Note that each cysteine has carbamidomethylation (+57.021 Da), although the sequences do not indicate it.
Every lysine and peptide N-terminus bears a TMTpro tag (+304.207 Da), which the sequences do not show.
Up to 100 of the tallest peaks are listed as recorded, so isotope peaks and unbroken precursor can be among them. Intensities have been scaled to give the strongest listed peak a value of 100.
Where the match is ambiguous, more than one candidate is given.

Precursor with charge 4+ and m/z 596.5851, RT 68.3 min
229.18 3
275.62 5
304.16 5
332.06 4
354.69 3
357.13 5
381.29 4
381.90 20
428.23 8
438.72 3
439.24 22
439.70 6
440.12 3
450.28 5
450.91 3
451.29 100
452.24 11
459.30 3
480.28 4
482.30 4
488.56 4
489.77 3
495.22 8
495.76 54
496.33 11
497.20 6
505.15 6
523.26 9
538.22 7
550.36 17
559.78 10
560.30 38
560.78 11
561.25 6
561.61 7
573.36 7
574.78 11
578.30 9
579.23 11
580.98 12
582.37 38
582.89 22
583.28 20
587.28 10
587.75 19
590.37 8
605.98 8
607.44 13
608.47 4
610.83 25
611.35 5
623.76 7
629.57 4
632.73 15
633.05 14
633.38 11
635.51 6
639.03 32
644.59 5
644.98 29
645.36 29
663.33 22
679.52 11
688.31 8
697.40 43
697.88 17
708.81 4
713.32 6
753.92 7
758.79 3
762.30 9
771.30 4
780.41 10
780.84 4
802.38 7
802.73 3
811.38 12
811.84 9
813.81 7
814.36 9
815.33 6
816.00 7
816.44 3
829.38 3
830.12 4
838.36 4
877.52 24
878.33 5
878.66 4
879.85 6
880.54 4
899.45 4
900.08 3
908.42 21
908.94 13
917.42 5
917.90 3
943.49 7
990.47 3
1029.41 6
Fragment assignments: 451.29: y1 +K, 550.36: y2 +V, 607.44: y3 +G, 582.37: y9++, 632.73: y10++ +T, 697.40: y11++ +E, 753.92: y12++ +I, 811.38: y13++ +D, 663.33: b3 +TEQ, 762.30: b4 +V, 877.52: b5 +D, 990.47: b6 +I, 495.76: b6++, 560.30: b7++ +E, 610.83: b8++ +T, 590.37: y3-NH3, 645.36: b3-H2O, 908.42: b15-H2O++, 452.24: y1 M+1, 608.47: y3 M+1, 878.33: b5 M+1
Best hit: TEQVDIETPVTGTTGVK
Confidence in the match: 99%
Theoretical neutral mass: 2382.3139 Da | Matched intensity: 44% | Cleavages seen: 9 of 16 | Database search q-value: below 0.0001 | Source protein: Uracil phosphoribosyltransferase (upp, A0A291QB59) | Species: Streptomyces formicae | Residues the ladder does not order: T1-Q3, P9-T14

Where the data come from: Origin (species): Streptomyces formicae. Conditions of this sample: material: whole-cell biomass; medium: SFM agar; time: 5 days growth. Enzymatic digestion was performed using trypsin. Acquisition: CID on Orbitrap Eclipse. Low-resolution MS/MS; allow 0.5 m/z on fragment masses.